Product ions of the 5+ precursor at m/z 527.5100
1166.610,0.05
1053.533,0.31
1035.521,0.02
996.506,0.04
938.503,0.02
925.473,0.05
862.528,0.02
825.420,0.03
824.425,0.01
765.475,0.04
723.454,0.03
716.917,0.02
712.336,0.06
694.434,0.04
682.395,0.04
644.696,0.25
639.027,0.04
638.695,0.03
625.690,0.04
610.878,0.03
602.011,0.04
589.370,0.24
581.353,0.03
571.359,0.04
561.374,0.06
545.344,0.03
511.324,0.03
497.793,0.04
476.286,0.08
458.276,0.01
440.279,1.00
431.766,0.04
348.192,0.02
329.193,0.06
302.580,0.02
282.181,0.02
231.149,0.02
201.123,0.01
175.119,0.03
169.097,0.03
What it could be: {"KTVFIIGATNRPDIIDPALLRPGR": 0.90}
Modifications: none
Molecular formula: C119H201N35O32
Backbone bonds with an ion: 11 of 23
Precursor neutral mass: 2632.514 Da
Order taken from the database: K1-F4, T9-R11, P12-D13, P17-R21, P22-G23
Fragment matches:
175.119  y1
329.193  y3
440.279  y8(2+)
497.793  y9(2+)
610.878  y11(2+)
716.917  y13(2+)
602.011  y16(3+)
625.690  y17(3+)
644.696  y18(3+)
682.395  y19(3+)
476.286  b4
589.370  b5
581.353  y5-NH3
694.434  y6-NH3
765.475  y7-NH3
862.528  y8-NH3
431.766  y8-NH3(2+)
458.276  b4-H2O
571.359  b5-H2O
561.374  a5
169.097  internal PA
201.123  internal TV
282.181  internal PAL
348.192  internal TVF

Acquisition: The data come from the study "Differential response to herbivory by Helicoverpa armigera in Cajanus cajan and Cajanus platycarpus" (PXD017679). Sample species: Cajanus cajan. Recorded for this sample: material: leaf. Digestion was done with trypsin. MS used: Q Exactive HF.